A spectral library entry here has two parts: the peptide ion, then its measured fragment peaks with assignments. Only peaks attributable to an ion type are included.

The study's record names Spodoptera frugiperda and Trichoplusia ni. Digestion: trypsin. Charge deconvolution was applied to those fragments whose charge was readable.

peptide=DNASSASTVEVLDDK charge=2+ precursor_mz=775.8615
129.102	206	y1-18
130.087	124	y1-17
147.113	247	y1
159.077	54	internal AS
171.076	95	internal ST-18
189.087	66	internal ST
201.123	52	internal TV
202.082	117	a2
212.067	145	b2-18
213.051	122	b2-17
229.118	78	internal VE
230.077	999	b2
262.140	255	y2
273.120	65	a3
283.104	68	b3-18
301.115	356	b3
370.137	67	b4-18
377.167	198	y3
388.147	53	b4
417.198	58	internal STVE
490.251	277	y4
589.320	181	y5
718.363	159	y6
817.434	83	y7
918.479	93	y8
1005.513	224	y9
1076.549	114	y10
1163.581	154	y11
1250.610	131	y12
Assignment confidence: 99%

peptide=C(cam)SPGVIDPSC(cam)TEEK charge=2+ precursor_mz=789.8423
127.087	32	internal PG-28
129.102	95	y1-18
130.086	36	y1-17
133.043	57	a1
147.113	101	y1
155.081	380	internal PG
220.075	273	a2
229.118	61	internal ID
230.059	30	b2-18
242.113	32	internal SPG
248.070	169	b2
254.150	449	internal PGV
258.144	45	y2-18
276.155	48	y2
327.111	61	b3-18
341.182	49	internal SPGV
345.122	48	b3
367.234	69	internal PGVI
387.187	25	y3-18
402.144	64	b4
473.218	35	a5
482.261	198	internal PGVID
501.212	33	b5
506.245	60	y4
575.212	56	internal PSC(cam)TE
704.254	57	internal PSC(cam)TEE
753.305	48	y6
832.349	80	y7-18
850.360	999	y7
947.370	33	y8-18
965.386	241	y8
1078.470	220	y9
1177.540	39	y10
1234.561	97	y11
1331.613	104	y12
Assignment confidence: 99%

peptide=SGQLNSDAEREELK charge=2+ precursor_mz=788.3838
117.066	69	a2
129.102	302	y1-18
130.086	254	y1-17
145.061	319	b2
147.113	414	y1
186.087	134	internal GQ
202.082	43	internal NS
228.134	55	internal LN
242.185	39	y2-18
245.125	83	a3
255.108	42	b3-18
260.197	335	y2
273.119	999	b3
358.209	54	a4
371.229	58	y3-18
386.203	144	b4
483.218	38	b5-17
674.385	147	y5
707.352	38	y12-18^2+
803.431	52	y6
874.462	405	y7
989.488	236	y8
1076.521	530	y9
1159.535	40	a11
1172.555	76	y10-18
1173.542	328	y10-17
1187.526	44	b11
1190.565	906	y10
1286.621	98	y11-17
1288.575	135	a12
1299.551	60	b12-17
1303.649	500	y11
1316.570	334	b12
1414.682	102	y12-17
1429.656	115	b13
1431.697	48	y12
1575.762	650	precursor
Assignment confidence: 99%

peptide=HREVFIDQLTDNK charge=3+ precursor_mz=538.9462
110.072	317	imm(H)
120.081	514	imm(F)
129.102	664	y1-18
130.086	230	y1-17
131.082	272	y2^2+
147.113	330	y1
197.129	125	internal LT-18
201.123	210	internal EV-28
203.102	179	b3-18^2+
212.108	132	b3^2+
215.139	150	internal LT
229.118	80	internal EV
244.092	231	internal DQ
244.129	117	y2-17
261.156	406	y2
357.176	86	internal IDQ
376.184	133	y3
477.230	248	y4
494.284	124	a4
522.279	525	b4
590.316	121	y5
641.352	861	a5
669.347	999	b5
701.351	115	y6-17
754.436	158	a6
782.431	177	b6
833.400	139	y7
897.457	567	b7
1025.519	153	b8
Assignment confidence: 99%

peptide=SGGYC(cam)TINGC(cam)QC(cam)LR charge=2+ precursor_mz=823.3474
133.043	163	imm(C(cam))
136.076	869	imm(Y)
145.061	74	b2
175.119	298	y1
193.097	152	internal GY-28
202.082	228	b3
221.092	47	internal GY
234.090	48	internal C(cam)T-28
244.074	62	internal C(cam)T-18
262.086	61	internal C(cam)T
278.113	51	internal GGY
288.203	83	y2
337.150	394	a4
347.136	40	b4-18
365.145	154	b4
448.233	115	y3
559.265	37	y4-17
576.295	98	y4
608.211	35	b6-18
736.319	120	y5
793.343	531	y6
890.357	146	y7-17
907.386	999	y7
1003.446	62	y8-17
1020.470	402	y8
1104.489	101	y9-17
1121.517	569	y9
1264.528	64	y10-17
1281.547	387	y10
Assignment confidence: 99%

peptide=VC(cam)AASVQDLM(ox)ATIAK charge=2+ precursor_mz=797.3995
129.103	283	y1-18
130.087	229	y1-17
133.043	204	imm(C(cam))
147.113	466	y1
201.124	140	y2-17
218.150	278	y2
232.112	264	a2
260.106	999	b2
303.112	496	internal C(cam)AA
331.143	813	b3
432.283	214	y4
503.319	179	y5
586.357	137	y6-64
878.464	205	y8
942.528	247	y9-64
989.504	153	y9-17
1006.528	296	y9
1128.628	271	y11-64
1192.627	194	y11
1199.666	178	y12-64
1263.662	165	y12
1270.701	229	y13-64
Assignment confidence: 99%